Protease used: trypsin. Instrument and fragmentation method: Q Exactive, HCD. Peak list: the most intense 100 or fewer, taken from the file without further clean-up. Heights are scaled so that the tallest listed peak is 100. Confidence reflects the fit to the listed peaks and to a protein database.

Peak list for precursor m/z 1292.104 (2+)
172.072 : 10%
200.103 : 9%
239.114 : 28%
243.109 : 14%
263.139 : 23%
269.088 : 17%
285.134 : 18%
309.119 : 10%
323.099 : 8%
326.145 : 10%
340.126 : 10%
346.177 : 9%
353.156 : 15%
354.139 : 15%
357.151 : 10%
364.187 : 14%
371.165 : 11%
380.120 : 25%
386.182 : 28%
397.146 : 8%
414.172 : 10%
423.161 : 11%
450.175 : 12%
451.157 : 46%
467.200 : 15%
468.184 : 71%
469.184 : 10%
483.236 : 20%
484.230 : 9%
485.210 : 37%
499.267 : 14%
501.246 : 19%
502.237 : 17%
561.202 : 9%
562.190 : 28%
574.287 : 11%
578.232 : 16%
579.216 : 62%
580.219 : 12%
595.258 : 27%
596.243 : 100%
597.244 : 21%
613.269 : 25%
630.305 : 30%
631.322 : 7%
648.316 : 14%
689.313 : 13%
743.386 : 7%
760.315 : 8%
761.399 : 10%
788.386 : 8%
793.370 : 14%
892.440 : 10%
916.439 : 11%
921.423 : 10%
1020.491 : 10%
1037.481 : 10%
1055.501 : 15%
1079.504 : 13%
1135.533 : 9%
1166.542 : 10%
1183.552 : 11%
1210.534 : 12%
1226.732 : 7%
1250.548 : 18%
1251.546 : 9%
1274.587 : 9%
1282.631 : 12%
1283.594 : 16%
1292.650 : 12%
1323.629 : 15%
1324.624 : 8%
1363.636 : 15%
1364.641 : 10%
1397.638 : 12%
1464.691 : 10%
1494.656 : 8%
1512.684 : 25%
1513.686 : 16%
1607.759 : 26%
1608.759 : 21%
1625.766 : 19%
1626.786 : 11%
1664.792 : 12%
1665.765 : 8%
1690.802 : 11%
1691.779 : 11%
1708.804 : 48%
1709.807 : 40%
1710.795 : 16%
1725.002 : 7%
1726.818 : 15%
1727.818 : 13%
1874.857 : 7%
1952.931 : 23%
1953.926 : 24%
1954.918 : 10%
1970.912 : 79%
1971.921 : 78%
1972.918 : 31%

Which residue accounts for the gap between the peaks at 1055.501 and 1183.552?
Gap of 128.051 observed, consistent with residue mass 128.059 for glutamine (Q).

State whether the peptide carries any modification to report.
No reportable modification.

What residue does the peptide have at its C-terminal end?
It is phenylalanine (F).

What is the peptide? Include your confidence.
QAGNNQPFTLDDVQYMIFHTPF, probability 99%

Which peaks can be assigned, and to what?
172.072: internal GN; 200.103: b2+; 239.114: b3-H2O+; 243.109: internal NQ; 263.139: y2+; 285.134: internal FH; 346.177: y3-H2O+; 353.156: b4-H2O+; 354.139: b4-NH3+; 357.151: internal NNQ; 364.187: y3+; 371.165: b4+; 386.182: internal FHT; 414.172: internal GNNQ; 467.200: b5-H2O+; 468.184: b5-NH3+; 469.184: b5-NH3+ M+1; 483.236: y4-H2O+; 485.210: b5+; 499.267: internal IFHT; 501.246: y4+; 574.287: internal PFTLD; 595.258: b6-H2O+; 596.243: b6-NH3+; 597.244: b6-NH3+ M+1; 613.269: b6+; 630.305: y5-H2O+; 648.316: y5+; 689.313: internal PFTLDD; 743.386: y6-H2O+; 761.399: y6+; 892.440: y7+; 1055.501: y8+; 1166.542: y9-NH3+; 1183.552: y9+; 1282.631: y10+; 1283.594: precursor-NH3++; 1512.684: y12+; 1513.686: y12+ M+1; 1607.759: y13-H2O+; 1608.759: y13-H2O+ M+1; 1625.766: y13+; 1691.779: b15+; 1708.804: y14-H2O+; 1709.807: y14-H2O+ M+1; 1726.818: y14+; 1727.818: y14+ M+1; 1952.931: y16-H2O+; 1953.926: y16-H2O+ M+1; 1954.918: y16-H2O+ M+2

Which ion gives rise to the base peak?
That peak, m/z 596.243, is b6-NH3+: the first 6 residues (QAGNNQ), charge 1+ after loss of ammonia.